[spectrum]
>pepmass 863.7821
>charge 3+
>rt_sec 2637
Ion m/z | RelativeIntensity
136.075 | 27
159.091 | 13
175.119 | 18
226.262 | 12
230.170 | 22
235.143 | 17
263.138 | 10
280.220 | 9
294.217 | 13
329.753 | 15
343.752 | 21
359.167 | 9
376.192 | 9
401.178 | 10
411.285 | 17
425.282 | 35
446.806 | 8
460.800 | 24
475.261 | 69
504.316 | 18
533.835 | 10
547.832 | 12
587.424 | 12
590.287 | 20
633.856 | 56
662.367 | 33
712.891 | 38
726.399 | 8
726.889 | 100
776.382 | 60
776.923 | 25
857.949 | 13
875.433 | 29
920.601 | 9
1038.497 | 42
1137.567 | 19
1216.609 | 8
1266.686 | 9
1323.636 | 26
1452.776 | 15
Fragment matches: y1 +R (175.119), y3 +NS (376.192), y4 +V (475.261), y5 +D (590.287), y7 +VW (875.433), y8 +Y (1038.497), y9 +V (1137.567), y11 +GE (1323.636), b1 +(tmt)-K(tmt) (587.424), b1(2+) (294.217), b2(2+) +V (343.752), b3(2+) +Y (425.282), b4 +A (920.601), b4(2+) (460.800), b5(2+) +S (504.316), b6(2+) +S (547.832), b8(2+) +GD (633.856), b9(2+) +G (662.367), b10 +E (1452.776), b10(2+) (726.889), b12(2+) +VY (857.949), y3-NH3 (359.167), int. VY-CO (235.143), int. VY (263.138), int. VWD (401.178), imm(Y) (136.075), imm(W) (159.091), whole tag (230.170)
Possible identities:
  (tmt)-K(tmt)VYASSGDGEVYVWDVNSR | 99%
Mods: a TMT 6/10/11-plex tag on the N-terminus and a TMT 6/10/11-plex tag on K1
Molecular formula: C110[13C]8H179N27[15N]2O36
Calculated mass: 2588.3277 Da
Share of listed intensity explained: 76%
Species: Homo sapiens
Neutral mass: 2588.324 Da
Order not fixed by the main ion series: G7-D8, V13-W14, N17-S18

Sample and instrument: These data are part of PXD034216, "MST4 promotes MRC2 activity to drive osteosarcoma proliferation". The sample was sourced from Homo sapiens. Experimental condition: strain: SaOS-2; material: osteosarcoma cells; tmt mix: MST4 overexpression and empty vector control, three replicates each. Digest: trypsin. Run on Orbitrap Fusion, fragmented with HCD.